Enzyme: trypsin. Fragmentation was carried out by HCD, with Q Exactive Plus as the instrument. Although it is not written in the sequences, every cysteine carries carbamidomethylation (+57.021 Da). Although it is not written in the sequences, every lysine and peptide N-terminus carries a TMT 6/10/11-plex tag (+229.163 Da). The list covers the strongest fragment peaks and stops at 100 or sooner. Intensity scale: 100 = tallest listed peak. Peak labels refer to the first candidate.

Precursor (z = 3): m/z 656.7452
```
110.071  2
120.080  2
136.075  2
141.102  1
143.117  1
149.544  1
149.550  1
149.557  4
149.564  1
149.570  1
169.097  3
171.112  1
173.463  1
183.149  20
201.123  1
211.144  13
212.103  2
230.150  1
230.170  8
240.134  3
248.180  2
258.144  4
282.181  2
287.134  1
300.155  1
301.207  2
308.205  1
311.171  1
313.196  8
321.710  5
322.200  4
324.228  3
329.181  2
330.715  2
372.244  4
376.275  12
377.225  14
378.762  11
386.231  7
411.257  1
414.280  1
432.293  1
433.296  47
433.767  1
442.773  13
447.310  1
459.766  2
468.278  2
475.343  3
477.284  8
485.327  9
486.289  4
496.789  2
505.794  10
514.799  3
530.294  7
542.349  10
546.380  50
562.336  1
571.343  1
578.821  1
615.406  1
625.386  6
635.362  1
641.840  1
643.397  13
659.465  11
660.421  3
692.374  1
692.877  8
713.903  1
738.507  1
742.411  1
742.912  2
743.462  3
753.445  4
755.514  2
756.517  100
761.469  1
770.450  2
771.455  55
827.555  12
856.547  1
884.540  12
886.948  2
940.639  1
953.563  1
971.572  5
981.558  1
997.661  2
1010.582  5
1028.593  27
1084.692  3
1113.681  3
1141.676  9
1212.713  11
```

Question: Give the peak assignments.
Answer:
ion	m/z
y1 +K	376.275
y2 +G	433.296
y3 +L	546.380
y4 +I	659.465
y5 +P	756.517
y5^2+	378.762
y6 +A	827.555
y6^2+	414.280
y7 +L	940.639
y8 +G	997.661
y9 +S	1084.692
b1 +A	301.207
b2 +A	372.244
b3 +L	485.327
b4 +G	542.349
b5 +T	643.397
b6 +Q	771.455
b7 +I	884.540
b8 +S	971.572
b9 +G	1028.593
b10 +L	1141.676
b11 +A	1212.713
b5-H2O	625.386
b6-H2O	753.445
b8-H2O	953.563
b9-H2O	1010.582
a5	615.406
a6	743.462
a7	856.547
a10	1113.681
AP-CO internal	141.102
LG-CO internal	143.117
AP internal	169.097
LG internal	171.112
PI-CO internal	183.149
IS internal	201.123
PI internal	211.144
ISG-H2O internal	240.134
ISG internal	258.144
LAP internal	282.181
GTQ internal	287.134
QIS-H2O internal	311.171
PIL internal	324.228
QIS internal	329.181
intact tag	230.170

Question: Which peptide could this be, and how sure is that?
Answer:
  AALGTQISGLAPILGK: 0.99

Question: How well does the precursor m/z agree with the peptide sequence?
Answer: The expected m/z is 656.7468, making the error -2.4 ppm.

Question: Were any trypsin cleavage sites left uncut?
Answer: None present.

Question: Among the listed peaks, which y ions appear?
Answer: y1, y2, y3, y4, y5, y6, y7, y8 and y9.